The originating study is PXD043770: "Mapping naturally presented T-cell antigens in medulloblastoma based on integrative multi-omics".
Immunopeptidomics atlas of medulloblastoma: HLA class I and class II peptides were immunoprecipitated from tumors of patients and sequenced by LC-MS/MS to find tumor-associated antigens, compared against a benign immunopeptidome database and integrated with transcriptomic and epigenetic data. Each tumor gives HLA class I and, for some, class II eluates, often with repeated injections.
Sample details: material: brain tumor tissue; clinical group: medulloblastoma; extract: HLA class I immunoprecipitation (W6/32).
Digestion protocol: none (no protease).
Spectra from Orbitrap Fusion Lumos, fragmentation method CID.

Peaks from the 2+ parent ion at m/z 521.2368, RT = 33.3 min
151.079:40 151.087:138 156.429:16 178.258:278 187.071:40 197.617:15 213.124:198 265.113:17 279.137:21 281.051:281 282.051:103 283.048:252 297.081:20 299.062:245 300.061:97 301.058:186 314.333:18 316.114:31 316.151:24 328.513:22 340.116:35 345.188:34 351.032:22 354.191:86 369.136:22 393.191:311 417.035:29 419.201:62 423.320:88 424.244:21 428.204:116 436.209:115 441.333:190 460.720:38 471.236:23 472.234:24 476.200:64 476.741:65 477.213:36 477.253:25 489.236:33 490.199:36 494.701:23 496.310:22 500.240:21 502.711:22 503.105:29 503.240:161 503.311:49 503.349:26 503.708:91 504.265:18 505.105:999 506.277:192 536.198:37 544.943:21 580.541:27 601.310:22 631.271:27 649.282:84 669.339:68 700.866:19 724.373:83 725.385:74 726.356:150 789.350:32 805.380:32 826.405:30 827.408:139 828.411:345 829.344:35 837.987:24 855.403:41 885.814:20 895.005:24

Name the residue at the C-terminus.
Alanine (A)

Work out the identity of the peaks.
y3 = 393.19; y4 = 506.28; y6 = 726.36; y7++ = 428.20; b6 = 649.28; y5 = 669.34; y7-H2O++ = 419.20; y7 = 855.40; b2 = 187.07; b5 = 536.20; precursor-CH4SO++ = 489.24; b7 = 805.38; b3 = 316.11; b6-H2O = 631.27

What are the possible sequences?
GEEGYIRM[+15.9949]A
Est. probability: 0.99

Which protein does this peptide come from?
Cathepsin S (CTSS, P25774), residues 305 to 313.

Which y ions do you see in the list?
y3, y4, y5, y6 and y7.

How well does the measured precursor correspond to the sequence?
The calculated m/z equals 521.2371; accordingly, the error equals -0.6 ppm.

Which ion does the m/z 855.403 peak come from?
The ion y7 accounts for m/z 855.403: the last 7 residues (EGYIRMA), charge 1+.